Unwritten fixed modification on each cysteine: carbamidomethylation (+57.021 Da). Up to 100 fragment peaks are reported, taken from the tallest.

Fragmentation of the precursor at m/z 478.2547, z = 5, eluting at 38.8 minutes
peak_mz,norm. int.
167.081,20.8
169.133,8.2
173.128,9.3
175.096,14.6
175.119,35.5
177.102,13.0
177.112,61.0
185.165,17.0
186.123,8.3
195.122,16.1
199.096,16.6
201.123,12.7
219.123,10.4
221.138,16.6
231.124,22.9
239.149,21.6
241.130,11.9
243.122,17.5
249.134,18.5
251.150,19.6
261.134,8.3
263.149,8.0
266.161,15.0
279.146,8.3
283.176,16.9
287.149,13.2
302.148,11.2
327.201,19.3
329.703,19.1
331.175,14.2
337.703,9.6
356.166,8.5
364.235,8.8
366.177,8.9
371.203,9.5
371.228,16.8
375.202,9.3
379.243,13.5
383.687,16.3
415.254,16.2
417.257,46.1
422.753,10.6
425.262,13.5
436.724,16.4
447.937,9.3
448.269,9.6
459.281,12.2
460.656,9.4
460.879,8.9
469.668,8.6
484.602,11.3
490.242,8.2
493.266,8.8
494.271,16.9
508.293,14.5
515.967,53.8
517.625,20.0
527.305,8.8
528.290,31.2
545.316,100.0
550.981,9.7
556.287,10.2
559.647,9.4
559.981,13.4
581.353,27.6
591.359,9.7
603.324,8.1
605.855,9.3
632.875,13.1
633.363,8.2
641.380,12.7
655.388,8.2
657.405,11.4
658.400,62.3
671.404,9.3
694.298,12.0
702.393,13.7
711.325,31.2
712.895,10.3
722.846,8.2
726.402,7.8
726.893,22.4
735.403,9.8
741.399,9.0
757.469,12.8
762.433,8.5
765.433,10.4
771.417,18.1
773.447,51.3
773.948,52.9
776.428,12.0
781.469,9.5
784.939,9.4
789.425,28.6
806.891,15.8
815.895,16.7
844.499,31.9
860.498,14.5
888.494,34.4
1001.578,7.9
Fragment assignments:
175.119 → y1
417.257 → y3
545.316 → y4
658.400 → y5
329.703 → y5++
757.469 → y6
844.499 → y7
422.753 → y7++
671.404 → y11++
447.937 → y11+++
773.447 → y13++
515.967 → y13+++
559.647 → y14+++
266.161 → b2
379.243 → b3
494.271 → b4
711.325 → b6
356.166 → b6++
722.846 → b12++
815.895 → b14++
527.305 → y4-H2O
528.290 → y4-NH3
249.134 → b2-NH3
694.298 → b6-NH3
806.891 → b14-H2O++
366.177 → int HID
371.203 → int QNK
490.242 → int GFER
448.269 → y11+++ 13C
559.981 → y14+++ 13C
773.948 → y13++ 13C
Possible sequences:
  KHIDCGMGFERLVSVIQNKR - 0.99
Mods: only the fixed ones; Elemental formula: C102H171N33O29S2; Mass error: +0.4 ppm; Intensity explained: 44%; Bonds covered: 13 of 19; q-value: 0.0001; Residues whose order the peaks leave open: K1-H2, C5-G6, G8-F9, E10-L12, N18-K19

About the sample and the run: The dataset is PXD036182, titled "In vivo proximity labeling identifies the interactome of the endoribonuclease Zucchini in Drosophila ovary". The sample was sourced from Drosophila melanogaster. Sample details: material: ovary; genotype: transgenic Zucchini-TurboID; treatment: bait: Zucchini-TurboID; extract: streptavidin-enriched biotinylated peptides. Enzyme: trypsin. Fragmentation: HCD; instrument: Orbitrap Eclipse.